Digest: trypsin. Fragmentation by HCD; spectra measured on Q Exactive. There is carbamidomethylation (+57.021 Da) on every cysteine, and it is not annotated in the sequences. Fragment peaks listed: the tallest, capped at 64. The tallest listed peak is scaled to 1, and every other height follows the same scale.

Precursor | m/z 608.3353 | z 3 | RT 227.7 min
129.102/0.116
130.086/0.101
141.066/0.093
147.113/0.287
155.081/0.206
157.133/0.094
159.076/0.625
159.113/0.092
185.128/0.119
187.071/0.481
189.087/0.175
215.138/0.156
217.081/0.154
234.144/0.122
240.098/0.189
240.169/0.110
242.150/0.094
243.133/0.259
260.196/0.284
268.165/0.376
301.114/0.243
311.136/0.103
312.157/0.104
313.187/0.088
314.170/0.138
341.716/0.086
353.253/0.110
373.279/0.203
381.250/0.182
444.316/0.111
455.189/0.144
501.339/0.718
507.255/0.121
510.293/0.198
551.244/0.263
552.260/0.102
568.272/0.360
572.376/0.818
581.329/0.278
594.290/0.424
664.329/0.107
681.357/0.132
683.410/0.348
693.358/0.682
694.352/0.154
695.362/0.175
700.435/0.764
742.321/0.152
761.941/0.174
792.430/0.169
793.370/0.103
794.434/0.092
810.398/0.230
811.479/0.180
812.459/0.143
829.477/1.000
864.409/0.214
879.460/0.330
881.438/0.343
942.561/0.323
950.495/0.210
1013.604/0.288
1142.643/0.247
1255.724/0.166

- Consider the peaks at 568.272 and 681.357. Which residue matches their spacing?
  The gap is 113.085, which matches leucine or isoleucine (L/I), residue mass 113.084.

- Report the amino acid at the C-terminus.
  It is lysine (K).

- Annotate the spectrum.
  {"y(8)": 829.477, "y(6)": 572.376, "y(7)": 700.435, "y(5)": 501.339, "a(2)": 159.076, "b(2)": 187.071, "int PGI": 268.165, "b(6)": 568.272, "y(7)-NH3": 683.410, "b(9)": 881.438, "y(9)": 942.561, "y(10)": 1013.604, "y(1)": 147.113, "y(2)": 260.196, "int PGIIEA": 581.329, "b(6)-NH3": 551.244, "int IE": 243.133, "y(11)": 1142.643, "b(3)": 301.114, "b(8)": 810.398, "b(9)-NH3": 864.409, "int PG": 155.081, "y(3)": 373.279, "int PGIIE": 510.293, "int PGII": 381.250, "y(15)^2": 761.941, "y(12)": 1255.724, "int IE-CO": 215.138, "b(5)": 455.189, "int IEA": 314.170, "b(7)": 681.357, "int AL": 185.128, "y(1)-H2O": 129.102, "y(4)": 444.316, "b(7)-NH3": 664.329, "b(8)-NH3": 793.370, "y(1)-NH3": 130.086, "int GAL": 242.150, "int AL-CO": 157.133, "int AGAL": 313.187}

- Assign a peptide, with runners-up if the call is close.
  DANPGIIEALEQAGALLK
Confidence: very high
Looks chimeric with: DTIDESVIASVVSCLSK (3+), giving b(2) 217.081, y(2) 234.144, y(5) 594.290, y(6) 693.358, y(7) 792.430, y(8) 879.460, y(9) 950.495